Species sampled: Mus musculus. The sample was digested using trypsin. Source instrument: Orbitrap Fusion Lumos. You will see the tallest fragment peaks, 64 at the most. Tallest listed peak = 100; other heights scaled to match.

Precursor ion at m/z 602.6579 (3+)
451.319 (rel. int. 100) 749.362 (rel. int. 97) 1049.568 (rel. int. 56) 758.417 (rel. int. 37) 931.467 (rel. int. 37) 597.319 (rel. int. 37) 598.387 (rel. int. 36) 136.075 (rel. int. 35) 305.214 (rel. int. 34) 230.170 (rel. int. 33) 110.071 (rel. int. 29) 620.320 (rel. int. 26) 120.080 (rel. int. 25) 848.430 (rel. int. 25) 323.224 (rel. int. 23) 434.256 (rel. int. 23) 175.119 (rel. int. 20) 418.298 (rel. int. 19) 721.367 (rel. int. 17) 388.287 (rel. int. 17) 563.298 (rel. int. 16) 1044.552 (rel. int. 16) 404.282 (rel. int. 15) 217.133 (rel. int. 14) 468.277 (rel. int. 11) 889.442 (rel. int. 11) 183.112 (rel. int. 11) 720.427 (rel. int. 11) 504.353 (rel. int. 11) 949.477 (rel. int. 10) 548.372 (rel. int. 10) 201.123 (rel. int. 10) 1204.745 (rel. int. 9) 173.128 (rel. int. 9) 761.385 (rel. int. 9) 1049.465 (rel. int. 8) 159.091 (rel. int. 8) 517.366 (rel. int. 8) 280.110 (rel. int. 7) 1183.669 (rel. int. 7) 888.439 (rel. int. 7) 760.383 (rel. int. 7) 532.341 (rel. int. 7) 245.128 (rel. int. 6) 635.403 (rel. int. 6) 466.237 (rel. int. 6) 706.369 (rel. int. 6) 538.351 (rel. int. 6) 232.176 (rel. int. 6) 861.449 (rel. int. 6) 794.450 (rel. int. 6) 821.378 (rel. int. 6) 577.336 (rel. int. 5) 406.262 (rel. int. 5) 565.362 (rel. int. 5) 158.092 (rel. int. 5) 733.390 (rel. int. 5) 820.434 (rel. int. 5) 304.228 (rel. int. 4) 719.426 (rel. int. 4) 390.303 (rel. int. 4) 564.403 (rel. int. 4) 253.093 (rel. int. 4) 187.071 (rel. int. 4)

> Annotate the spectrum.
451.319 -> y1 +K[+304.2071]; 598.387 -> y2 +F; 758.417 -> y3 +C[+57.0215]; 434.256 -> b1 +[+304.2071]-E; 563.298 -> b2 +E; 620.320 -> b3 +G; 749.362 -> b4 +E; 848.430 -> b5 +V; 949.477 -> b6 +T; 931.467 -> b6-H2O; 406.262 -> a1; 721.367 -> a4; 820.434 -> a5; 173.128 -> int VT-CO; 183.112 -> int VT-H2O; 187.071 -> int EG; 201.123 -> int VT; 120.080 -> immonium F; 305.214 -> whole tag

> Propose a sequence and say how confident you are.
[+304.2071]-EEGEVTVC[+57.0215]FK[+304.2071]
ID confidence: almost certain, 99%

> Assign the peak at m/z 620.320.
The peak at m/z 620.320 is assigned to b3, which represents the first 3 residues (EEG), charge 1+.

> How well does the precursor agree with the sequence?
m/z calculated: 602.6582. Resulting error: -0.4 ppm.

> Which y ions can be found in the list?
y1, y2 and y3.

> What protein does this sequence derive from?
Dynactin subunit 4 (Dctn4, Q8CBY8), residues 418 to 427.